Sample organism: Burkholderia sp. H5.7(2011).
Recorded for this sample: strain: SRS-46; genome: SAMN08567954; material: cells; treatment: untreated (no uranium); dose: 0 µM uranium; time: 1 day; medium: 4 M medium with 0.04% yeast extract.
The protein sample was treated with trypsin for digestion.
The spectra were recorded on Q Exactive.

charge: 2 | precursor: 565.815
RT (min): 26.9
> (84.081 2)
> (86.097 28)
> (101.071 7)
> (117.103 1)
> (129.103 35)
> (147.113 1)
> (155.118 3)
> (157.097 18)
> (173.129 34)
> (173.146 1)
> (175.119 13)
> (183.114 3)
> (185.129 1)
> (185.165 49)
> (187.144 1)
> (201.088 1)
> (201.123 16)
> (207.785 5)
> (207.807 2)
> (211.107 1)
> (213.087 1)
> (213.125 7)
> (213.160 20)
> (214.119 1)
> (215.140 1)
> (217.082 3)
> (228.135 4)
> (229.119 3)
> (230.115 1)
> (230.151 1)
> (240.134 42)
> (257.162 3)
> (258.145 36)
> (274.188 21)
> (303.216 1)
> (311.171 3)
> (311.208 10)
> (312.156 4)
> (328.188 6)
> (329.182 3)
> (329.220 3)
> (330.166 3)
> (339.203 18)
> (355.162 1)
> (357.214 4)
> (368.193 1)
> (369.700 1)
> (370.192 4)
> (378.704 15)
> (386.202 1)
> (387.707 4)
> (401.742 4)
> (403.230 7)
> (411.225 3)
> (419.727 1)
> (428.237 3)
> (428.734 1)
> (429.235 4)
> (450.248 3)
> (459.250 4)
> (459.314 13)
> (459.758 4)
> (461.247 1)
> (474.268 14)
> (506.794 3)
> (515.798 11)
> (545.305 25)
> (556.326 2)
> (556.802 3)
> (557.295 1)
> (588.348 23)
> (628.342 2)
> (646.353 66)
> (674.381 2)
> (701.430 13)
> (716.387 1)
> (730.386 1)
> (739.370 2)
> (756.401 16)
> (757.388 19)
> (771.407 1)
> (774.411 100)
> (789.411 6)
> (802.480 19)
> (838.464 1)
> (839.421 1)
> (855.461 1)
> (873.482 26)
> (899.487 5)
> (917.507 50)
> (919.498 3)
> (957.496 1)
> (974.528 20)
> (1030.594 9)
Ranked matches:
1. GVTVQTAAEVR, almost certain, 99%
Mods: none
Formula: C47H83N15O17
Calculated monoisotopic mass: 1129.6091 Da
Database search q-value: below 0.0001
From protein: Oxalate Biosynthetic Component A N-terminal domain-containing protein (WM16_21910, A0A108C8J9)
Position in protein: 508-518
Precursor neutral mass: 1129.615 Da
Residues the ladder does not order: G1-V2
Ion assignments: imm. Q 101.07 | a2 129.10 | b2 157.10 | internal VT-28 173.13 | y1 175.12 | internal VT-18 183.11 | internal AE 201.09 | internal VT 201.12 | internal EV-18 211.11 | internal VQ 228.14 | internal EV 229.12 | internal QT 230.12 | a3 230.15 | b3-18 240.13 | y2-17 257.16 | b3 258.15 | y2 274.19 | internal TVQ-18 311.17 | internal TVQ 329.18 | a4 329.22 | b4-18 339.20 | b4 357.21 | y7-18^2 378.70 | y3-17 386.20 | y7^2 387.71 | y3 403.23 | y8-18^2 428.24 | y8-17^2 428.73 | y4 474.27 | y5 545.31 | p-18^2 556.80 | p-17^2 557.30 | y6-18 628.34 | y6 646.35 | y7-18 756.40 | y7-17 757.39 | y7 774.41 | b9-18 839.42 | y8 873.48 | y9-17 957.50 | y9 974.53